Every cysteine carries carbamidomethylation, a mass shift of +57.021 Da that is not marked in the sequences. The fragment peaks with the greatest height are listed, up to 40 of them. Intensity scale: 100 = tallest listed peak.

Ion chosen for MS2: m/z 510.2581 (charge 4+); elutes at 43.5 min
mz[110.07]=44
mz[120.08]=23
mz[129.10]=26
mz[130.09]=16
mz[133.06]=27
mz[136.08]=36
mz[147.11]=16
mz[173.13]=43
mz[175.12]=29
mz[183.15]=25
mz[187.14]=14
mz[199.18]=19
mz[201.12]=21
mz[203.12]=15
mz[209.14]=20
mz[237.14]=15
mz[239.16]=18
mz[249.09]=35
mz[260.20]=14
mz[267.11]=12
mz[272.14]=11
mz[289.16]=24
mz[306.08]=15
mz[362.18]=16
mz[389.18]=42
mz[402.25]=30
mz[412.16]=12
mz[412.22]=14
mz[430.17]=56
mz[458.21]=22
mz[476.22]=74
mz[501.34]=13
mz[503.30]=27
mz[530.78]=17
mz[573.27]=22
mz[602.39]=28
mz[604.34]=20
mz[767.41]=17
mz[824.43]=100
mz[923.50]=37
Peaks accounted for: y7 (824.43), b4 (476.22), internal YEH (430.17), immonium H (110.07), y8 (923.50), immonium Y (136.08), b2 (249.09), y3 (402.25), y1 (175.12), y4 (503.30), y2 (289.16), b5 (573.27), b4-18 (458.21), internal HV-28 (209.14), y5 (604.34), y9(2+) (530.78), y6 (767.41), b3 (362.18), internal HV (237.14), b4-64 (412.22), internal EH (267.11), internal YEH-18 (412.16), y2-17 (272.14)
Call: M(ox)TINPIYEHVGYTTLNR
Conf.: 0.99
Alternatives: nothing close
Chemical formula: C90H140N24O28S
Monoisotopic mass: 2036.9990 Da
Matched intensity: 65%
Protein match: N-chimaerin (CHN1, P15882)
Taxon: Homo sapiens

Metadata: organism=Homo sapiens. enzyme=trypsin. Peptides were fragmented with HCD.